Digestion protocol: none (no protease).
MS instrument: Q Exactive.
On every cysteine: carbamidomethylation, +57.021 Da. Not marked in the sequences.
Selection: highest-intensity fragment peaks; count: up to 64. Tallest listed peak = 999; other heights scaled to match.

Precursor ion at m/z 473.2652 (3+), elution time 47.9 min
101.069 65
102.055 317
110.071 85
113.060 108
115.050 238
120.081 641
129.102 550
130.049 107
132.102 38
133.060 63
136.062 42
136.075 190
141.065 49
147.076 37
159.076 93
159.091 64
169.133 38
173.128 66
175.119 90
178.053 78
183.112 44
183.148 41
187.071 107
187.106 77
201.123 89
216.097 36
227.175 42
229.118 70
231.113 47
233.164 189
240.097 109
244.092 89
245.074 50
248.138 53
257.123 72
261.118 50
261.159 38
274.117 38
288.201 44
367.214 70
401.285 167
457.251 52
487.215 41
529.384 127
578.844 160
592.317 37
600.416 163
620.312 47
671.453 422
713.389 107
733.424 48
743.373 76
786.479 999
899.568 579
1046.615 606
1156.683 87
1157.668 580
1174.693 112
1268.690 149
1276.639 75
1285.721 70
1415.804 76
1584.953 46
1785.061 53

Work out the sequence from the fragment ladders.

The 3+ precursor ion, m/z 473.2652, has neutral mass 1416.774 Da.

y ions in order from the C-terminus, measured from water plus a proton (19.018):
y1 175.119: +156.101 = R
y2 288.201: +113.082 = L/I
y3 401.285: +113.084 = L/I
y4 529.384: +128.099 = K
y5 600.416: +71.032 = A
y6 671.453: +71.037 = A
y7 786.479: +115.026 = D
y8 899.568: +113.089 = L/I
y10 1174.693: +275.125 = maybe F + Q, or K + M(+15.99); order not shown
Gap between the last y ion and the whole peptide (MH+): 243.09 = maybe D + Q, or E + N, or G + W; order not shown

b-ion ladder, read starting at the N-terminus, from a single proton (1.007):
b? 115.050: +114.043 = possibly N, or G + G
b? 244.092: +129.042 = E

Combined: <gap 114.043>E<gap 275.125>LDAAKLLR. These steps give only the mass of each gap. Each L may be isoleucine.

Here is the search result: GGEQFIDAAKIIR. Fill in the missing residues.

GG accounts for the 114.043 gap (calc. 114.043).
QF accounts for the 275.125 gap (calc. 275.127).
Whole peptide: calculated 1416.773 Da, measured 1416.774.

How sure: 99%
Fragment assignments: y1 +R = 175.119, y2 +I = 288.201, y3 +I = 401.285, y4 +K = 529.384, y5 +A = 600.416, y6 +A = 671.453, y7 +D = 786.479, y8 +I = 899.568, y10 +QF = 1174.693, b2 +GG = 115.050, b3 +E = 244.092, y10-H2O = 1156.683, y10-NH3 = 1157.668, y10-H2O^2 = 578.844, y11-H2O = 1285.721, a3 = 216.097, GE-CO internal = 159.076, GE internal = 187.071, ID-CO internal = 201.123, II internal = 227.175, ID internal = 229.118, FI-CO internal = 233.164, FI internal = 261.159, imm. Q = 101.069, imm. E = 102.055, imm. F = 120.081